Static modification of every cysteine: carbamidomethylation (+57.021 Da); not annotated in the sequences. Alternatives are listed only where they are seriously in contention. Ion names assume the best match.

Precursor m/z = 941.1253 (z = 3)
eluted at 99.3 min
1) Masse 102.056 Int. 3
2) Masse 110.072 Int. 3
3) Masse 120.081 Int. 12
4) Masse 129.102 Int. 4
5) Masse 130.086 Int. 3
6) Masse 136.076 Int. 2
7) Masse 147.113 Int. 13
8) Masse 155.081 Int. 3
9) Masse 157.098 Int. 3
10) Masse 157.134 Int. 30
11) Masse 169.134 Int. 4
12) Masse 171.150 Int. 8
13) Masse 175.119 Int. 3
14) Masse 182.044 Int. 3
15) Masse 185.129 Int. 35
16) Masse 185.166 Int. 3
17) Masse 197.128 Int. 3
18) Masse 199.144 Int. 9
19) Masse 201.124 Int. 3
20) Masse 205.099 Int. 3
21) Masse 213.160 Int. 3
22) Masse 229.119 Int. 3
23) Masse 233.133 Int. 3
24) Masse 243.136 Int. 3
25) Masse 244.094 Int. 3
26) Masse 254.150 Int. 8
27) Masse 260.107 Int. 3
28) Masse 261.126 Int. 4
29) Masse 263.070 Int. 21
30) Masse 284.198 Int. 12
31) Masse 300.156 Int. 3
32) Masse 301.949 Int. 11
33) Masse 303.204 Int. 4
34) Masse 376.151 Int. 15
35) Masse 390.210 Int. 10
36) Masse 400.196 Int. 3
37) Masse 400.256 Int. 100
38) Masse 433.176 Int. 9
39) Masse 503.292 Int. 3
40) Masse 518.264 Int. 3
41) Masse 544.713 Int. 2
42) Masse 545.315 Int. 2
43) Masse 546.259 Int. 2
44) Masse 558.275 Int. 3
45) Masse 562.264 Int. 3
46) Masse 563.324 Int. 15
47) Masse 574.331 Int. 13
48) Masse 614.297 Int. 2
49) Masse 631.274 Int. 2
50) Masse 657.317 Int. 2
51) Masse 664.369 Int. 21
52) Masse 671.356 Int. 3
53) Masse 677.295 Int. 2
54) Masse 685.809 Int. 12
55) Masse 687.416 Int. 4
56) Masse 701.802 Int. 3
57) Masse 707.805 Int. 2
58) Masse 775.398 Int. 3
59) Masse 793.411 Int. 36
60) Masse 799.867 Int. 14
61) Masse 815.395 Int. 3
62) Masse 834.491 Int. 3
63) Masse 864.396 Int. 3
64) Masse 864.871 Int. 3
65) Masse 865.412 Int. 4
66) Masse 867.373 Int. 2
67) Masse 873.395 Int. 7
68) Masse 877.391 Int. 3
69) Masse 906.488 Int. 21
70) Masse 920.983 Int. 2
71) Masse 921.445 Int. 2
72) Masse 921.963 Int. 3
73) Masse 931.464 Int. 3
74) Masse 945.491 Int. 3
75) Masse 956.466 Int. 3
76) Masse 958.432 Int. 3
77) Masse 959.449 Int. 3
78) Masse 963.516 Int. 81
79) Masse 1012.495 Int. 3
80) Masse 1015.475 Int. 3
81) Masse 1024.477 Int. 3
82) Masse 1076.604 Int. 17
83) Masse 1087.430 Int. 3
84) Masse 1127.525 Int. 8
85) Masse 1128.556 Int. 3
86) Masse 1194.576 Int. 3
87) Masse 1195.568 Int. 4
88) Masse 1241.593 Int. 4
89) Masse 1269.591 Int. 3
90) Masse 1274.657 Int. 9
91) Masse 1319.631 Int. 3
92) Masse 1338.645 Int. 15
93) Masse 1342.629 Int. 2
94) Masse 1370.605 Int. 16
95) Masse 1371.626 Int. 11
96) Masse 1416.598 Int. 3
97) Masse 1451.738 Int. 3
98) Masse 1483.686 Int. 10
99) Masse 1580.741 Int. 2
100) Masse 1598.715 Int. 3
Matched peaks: 147.113: y1 +K | 303.204: y3 +GV | 400.256: y4 +P | 563.324: y5 +Y | 664.369: y6 +T | 793.411: y7 +E | 906.488: y8 +L | 963.516: y9 +G | 1076.604: y10 +L | 1338.645: y12 +DM[Oxidation] | 1451.738: y13 +I | 1269.591: y22^2+ | 185.129: b2 +AI | 284.198: b3 +V | 558.275: b5 +CN | 671.356: b6 +I | 1012.495: b9 +GHF | 1127.525: b10 +D | 1241.593: b11 +N | 1370.605: b12 +E | 685.809: b12^2+ | 1483.686: b13 +I | 1598.715: b14 +D | 799.867: b14^2+ | 873.395: b15^2+ +M[Oxidation] | 958.432: b17^2+ +LG | 129.102: y1-H2O | 130.086: y1-NH3 | 775.398: y7-H2O | 945.491: y9-H2O | 1274.657: y12-CH4SO | 677.295: b12-NH3^2+ | 1580.741: b14-H2O | 864.396: b15-H2O^2+ | 864.871: b15-NH3^2+ | 157.134: a2 | 1342.629: a12 | 155.081: internal-PG | 157.098: internal-GV | 185.166: internal-IV-CO | 201.124: internal-ID-CO | 213.160: internal-IV | 229.119: internal-ID | 233.133: internal-M[Oxidation]L-CO | 243.136: internal-EI | 244.094: internal-NE | 254.150: internal-PGV | 260.107: internal-VC | 261.126: internal-M[Oxidation]L | 263.070: internal-DM[Oxidation] | 300.156: internal-GLE | 376.151: internal-IDM[Oxidation] | 433.176: internal-DM[Oxidation]LG | 102.056: Imm-E | 110.072: Imm-H | 120.081: Imm-F | 136.076: Imm-Y
Proposed peptide: AIVCNIGHFDNEIDM[Oxidation]LGLETYPGVK (confident)
PTMs: oxidation on M15
Formula: C124H193N31O40S2
Calculated monoisotopic mass: 2820.3463 Da
Explained intensity: 79%
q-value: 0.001
Precursor neutral mass: 2820.354 Da
Termini: one end was not made by the enzyme
Order not fixed by the main ion series: A1-I2, C4-N5, G7-F9, G23-V24

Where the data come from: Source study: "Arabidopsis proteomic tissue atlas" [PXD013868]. The biological material was derived from Arabidopsis thaliana. Tissues homogenized, trypsin digested; full proteome fractionated by hydrophilic strong anion exchange (24 fractions), phosphopeptides IMAC-enriched and basic RP fractionated; native SEC (Superose 6, 80 fractions); DDA on Q Exactive HF. Recorded for this sample: strain: Columbia-0; genotype: wild type. Proteins were subjected to digestion with trypsin. Instrument = Q Exactive HF; fragmentation = HCD.